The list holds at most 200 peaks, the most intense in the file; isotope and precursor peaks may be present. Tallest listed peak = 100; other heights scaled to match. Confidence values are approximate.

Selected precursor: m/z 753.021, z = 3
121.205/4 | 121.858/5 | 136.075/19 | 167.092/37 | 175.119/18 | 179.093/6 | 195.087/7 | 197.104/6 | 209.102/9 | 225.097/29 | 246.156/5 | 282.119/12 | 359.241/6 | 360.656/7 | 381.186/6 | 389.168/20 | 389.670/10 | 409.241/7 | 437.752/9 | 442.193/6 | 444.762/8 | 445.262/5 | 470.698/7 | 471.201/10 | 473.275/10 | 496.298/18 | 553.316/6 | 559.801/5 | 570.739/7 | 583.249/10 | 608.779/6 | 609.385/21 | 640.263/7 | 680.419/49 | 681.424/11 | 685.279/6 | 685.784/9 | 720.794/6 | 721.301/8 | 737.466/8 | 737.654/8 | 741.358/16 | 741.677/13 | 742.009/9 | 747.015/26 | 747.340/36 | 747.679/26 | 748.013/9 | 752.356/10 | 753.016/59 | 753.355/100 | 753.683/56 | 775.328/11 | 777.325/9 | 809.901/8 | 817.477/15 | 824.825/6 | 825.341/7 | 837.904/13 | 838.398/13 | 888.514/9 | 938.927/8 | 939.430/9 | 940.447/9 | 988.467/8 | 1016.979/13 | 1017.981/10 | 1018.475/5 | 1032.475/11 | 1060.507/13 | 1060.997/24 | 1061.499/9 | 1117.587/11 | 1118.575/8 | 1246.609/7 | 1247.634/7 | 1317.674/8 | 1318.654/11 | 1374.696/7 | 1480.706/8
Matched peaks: [(175.12, "y1 +R"), (246.16, "y2 +A"), (359.24, "y3 +L"), (496.30, "y4 +H"), (609.39, "y5 +L"), (680.42, "y6 +A"), (817.48, "y7 +H"), (409.24, "y7²⁺"), (888.51, "y8 +A"), (444.76, "y8²⁺"), (1117.59, "y10 +ND"), (1246.61, "y11 +E"), (1317.67, "y12 +A"), (1480.71, "y13 +Y"), (837.90, "y14²⁺ +H(cam)"), (938.93, "y16²⁺ +SD"), (988.47, "y17²⁺ +V"), (1016.98, "y18²⁺ +G"), (1060.51, "y19²⁺ +S"), (225.10, "b2 +HS"), (282.12, "b3 +G"), (381.19, "b4 +V"), (583.25, "b6 +SD"), (777.33, "b7 +H(cam)"), (389.17, "b7²⁺"), (470.70, "b8²⁺ +Y"), (570.74, "b10²⁺ +AE"), (685.28, "b12²⁺ +ND"), (720.79, "b13²⁺ +A"), (824.83, "b15²⁺ +HA"), (197.10, "a2"), (747.02, "parent-H2O³⁺"), (747.34, "parent-NH3³⁺"), (753.02, "parent³⁺"), (209.10, "AH internal"), (136.08, "immonium Y"), (389.67, "b7²⁺ isotope"), (445.26, "y8²⁺ isotope"), (681.42, "y6 isotope"), (685.78, "b12²⁺ isotope"), (721.30, "b13²⁺ isotope"), (747.68, "parent-NH3³⁺ isotope"), (748.01, "parent-NH3³⁺ 2nd isotope"), (753.36, "parent³⁺ isotope"), (753.68, "parent³⁺ 2nd isotope"), (838.40, "y14²⁺ isotope"), (939.43, "y16²⁺ isotope")]
Putative peptide: HSGVSDH(cam)YAENDAHALHLAR [0.85]
Chemical formula: C95H141N33O32 | Backbone bonds with an ion: 17 of 19 | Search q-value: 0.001 | Precursor neutral mass: 2256.041 Da

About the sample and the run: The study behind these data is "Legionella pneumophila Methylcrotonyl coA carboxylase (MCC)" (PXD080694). Species in the dataset: Legionella pneumophila subsp. pneumophila and Legionella pneumophila subsp. pneumophila str. Philadelphia 1. enzyme=trypsin. Tandem mass spectra were obtained on Orbitrap Exploris 240.